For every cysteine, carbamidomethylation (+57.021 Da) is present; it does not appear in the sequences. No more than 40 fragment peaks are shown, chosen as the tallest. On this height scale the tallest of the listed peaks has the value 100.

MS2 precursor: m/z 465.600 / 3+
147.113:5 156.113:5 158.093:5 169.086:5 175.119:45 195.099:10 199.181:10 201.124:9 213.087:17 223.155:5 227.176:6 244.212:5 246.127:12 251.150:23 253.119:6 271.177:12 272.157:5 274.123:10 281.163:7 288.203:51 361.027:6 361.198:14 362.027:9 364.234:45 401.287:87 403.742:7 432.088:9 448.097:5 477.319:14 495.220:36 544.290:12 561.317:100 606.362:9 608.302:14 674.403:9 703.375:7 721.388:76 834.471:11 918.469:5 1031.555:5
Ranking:
  LIHLEDLCLLR - 99%
Modified residues: only the fixed ones | Elemental formula: C62H107N17O17S | Calculated mass: 1393.7752 Da | Backbone bonds with an ion: 9 of 10 | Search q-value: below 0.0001 | Source protein: Uncharacterized protein (EHI_137800, C4LZE3) | Protein positions: 296-306 | Organism: Entamoeba histolytica | Stretches of unproven order: none
Fragment annotation:
158.093 → y1-NH3
175.119 → y1
199.181 → a2
223.155 → internal-IH-CO
227.176 → b2
246.127 → internal-LC-CO
251.150 → internal-IH
271.177 → y2-NH3
274.123 → internal-LC
281.163 → y4 2+
288.203 → y2
361.198 → b6 2+
364.234 → b3
401.287 → y3
477.319 → b4
495.220 → internal-HLED
544.290 → y4-NH3
561.317 → y4
606.362 → b5
674.403 → y5
703.375 → b6-H2O
721.388 → b6
834.471 → b7
918.469 → y7
1031.555 → y8

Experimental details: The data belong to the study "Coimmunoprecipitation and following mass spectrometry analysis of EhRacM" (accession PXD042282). Taxonomy: Entamoeba histolytica HM-1:IMSS. Sample details: strain: HM-1:IMSS; material: trophozoites; genotype: HA-EhRacM overexpression; treatment: DSP crosslinking; medium: BIS medium; extract: anti-HA co-immunoprecipitation eluate. Enzymatic digestion was performed using trypsin. These spectra were measured on Orbitrap Fusion Lumos.